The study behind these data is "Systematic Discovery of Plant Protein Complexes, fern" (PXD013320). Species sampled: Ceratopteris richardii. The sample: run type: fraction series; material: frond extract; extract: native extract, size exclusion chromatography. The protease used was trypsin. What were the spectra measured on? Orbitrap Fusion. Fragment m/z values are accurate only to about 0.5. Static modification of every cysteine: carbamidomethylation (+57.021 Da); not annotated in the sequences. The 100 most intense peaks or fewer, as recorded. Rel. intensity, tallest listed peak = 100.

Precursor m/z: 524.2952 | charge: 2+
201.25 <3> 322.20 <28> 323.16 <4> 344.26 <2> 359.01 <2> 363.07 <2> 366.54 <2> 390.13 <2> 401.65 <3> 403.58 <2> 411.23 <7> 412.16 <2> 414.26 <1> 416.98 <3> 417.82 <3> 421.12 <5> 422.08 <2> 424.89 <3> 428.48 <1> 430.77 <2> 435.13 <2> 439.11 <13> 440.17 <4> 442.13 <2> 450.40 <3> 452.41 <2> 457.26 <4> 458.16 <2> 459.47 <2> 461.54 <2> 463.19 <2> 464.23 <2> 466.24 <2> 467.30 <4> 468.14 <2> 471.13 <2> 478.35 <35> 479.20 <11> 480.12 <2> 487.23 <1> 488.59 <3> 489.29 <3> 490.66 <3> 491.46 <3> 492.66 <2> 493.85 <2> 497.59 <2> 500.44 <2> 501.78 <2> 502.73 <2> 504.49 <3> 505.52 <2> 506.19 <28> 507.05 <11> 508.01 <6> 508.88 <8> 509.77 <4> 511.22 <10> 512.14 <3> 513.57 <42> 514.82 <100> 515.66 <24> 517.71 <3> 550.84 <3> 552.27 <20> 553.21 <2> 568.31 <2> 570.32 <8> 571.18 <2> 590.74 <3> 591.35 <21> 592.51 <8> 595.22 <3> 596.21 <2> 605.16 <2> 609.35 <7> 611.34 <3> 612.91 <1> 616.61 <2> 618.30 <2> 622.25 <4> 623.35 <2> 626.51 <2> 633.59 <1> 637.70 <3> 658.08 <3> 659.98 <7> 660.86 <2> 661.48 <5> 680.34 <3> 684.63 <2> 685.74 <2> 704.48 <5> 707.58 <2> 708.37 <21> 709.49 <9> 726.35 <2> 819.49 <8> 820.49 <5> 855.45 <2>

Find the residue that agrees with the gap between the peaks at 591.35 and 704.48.
Gap: 113.13 | Match: leucine or isoleucine (L/I) | Residue mass: 113.08

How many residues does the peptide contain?
9 amino acid residues.

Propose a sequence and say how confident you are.
EVDILGVFR (confidence 99%)

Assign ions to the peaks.
322.20 is y2, 478.35 is y4, 591.35 is y5, 704.48 is y6, 819.49 is y7, 457.26 is b4, 570.32 is b5, 552.27 is b5-18, 609.35 is b6-18, 708.37 is b7-18, 514.82 is prec-18^2, 479.20 is y4+i, 553.21 is b5-18+i, 571.18 is b5+i, 592.51 is y5+i, 709.49 is b7-18+i, 820.49 is y7+i

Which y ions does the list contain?
y2, y4, y5, y6 and y7.

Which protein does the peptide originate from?
Enoyl reductase (ER) domain-containing protein (KP509_12G095400, A0A8T2TLK0), residues 341 to 349.